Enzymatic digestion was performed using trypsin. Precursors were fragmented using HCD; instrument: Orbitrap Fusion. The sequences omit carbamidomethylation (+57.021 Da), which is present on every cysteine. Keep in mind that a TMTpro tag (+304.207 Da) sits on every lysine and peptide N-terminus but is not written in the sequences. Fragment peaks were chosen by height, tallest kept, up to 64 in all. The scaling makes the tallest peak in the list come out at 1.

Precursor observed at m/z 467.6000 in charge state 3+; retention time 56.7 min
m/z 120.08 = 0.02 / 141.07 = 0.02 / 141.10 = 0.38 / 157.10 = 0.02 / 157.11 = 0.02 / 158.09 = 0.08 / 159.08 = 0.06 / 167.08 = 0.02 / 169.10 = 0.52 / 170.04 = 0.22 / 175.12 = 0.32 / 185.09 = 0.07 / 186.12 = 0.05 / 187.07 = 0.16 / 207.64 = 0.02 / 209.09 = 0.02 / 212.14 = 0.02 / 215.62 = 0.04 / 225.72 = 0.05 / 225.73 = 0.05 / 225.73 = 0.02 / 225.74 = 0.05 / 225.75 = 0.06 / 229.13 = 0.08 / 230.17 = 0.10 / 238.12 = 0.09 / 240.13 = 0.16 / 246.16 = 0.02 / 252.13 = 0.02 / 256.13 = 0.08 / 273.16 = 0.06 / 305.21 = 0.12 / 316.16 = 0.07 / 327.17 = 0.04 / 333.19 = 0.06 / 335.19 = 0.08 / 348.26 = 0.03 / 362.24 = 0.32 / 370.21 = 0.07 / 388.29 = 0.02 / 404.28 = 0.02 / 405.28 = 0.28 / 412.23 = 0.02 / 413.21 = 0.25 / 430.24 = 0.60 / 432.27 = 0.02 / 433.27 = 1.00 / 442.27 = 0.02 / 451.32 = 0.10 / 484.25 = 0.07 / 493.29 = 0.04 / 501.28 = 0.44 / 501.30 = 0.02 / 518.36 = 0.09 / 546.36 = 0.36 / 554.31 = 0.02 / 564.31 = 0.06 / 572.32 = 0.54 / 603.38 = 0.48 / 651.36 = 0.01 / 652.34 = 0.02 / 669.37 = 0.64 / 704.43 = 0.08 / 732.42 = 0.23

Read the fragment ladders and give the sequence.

At charge 3+, a precursor m/z of 467.6000 gives a neutral mass of 1399.778 Da.

y-ion ladder, read starting at the C-terminus, from H2O plus a proton (19.018):
y1 175.12: +156.10 = R
y2 246.16: +71.04 = A
y3 333.19: +87.03 = S
y4 430.24: +97.05 = P
y5 501.28: +71.04 = A
y6 572.32: +71.04 = A
y7 669.37: +97.05 = P
The gap from the last y ion to the whole peptide (MH+) is 731.42, which corresponds to residues left unassigned

b-ion series, N-terminus onward, starting at 1.007 (a proton):
b1 362.24: +361.23 = G with the terminal +304.21
b2 433.27: +71.03 = A
b3 546.36: +113.09 = L/I
b4 603.38: +57.02 = G
b5 732.42: +129.04 = E

Peptide match GAIGEPAAPSAR; calc. mass 1399.774 Da. The ladders do not distinguish L from I.

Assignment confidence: 99%
Matched peaks: internal SA-H2O = 141.07, internal PA-CO = 141.10, internal PS-CO = 157.10, y1-H2O = 157.11, y1-NH3 = 158.09, internal SA = 159.08, internal PS-H2O = 167.08, internal PA = 169.10, y1 = 175.12, internal PS = 185.09, internal GE = 187.07, y4 2+ = 215.62, y2-NH3 = 229.13, internal APS-H2O = 238.12, internal PAA = 240.13, y2 = 246.16, internal APS = 256.13, intact tag = 305.21, y3-NH3 = 316.16, internal AAPS = 327.17, y3 = 333.19, y7 2+ = 335.19, b1 = 362.24, a2 = 405.28, y4-H2O = 412.23, y4-NH3 = 413.21, y4 = 430.24, b2 = 433.27, y5-NH3 = 484.25, y5 = 501.28, a3 = 518.36, b3 = 546.36, y6-H2O = 554.31, y6 = 572.32, b4 = 603.38, y7-H2O = 651.36, y7-NH3 = 652.34, y7 = 669.37, a5 = 704.43, b5 = 732.42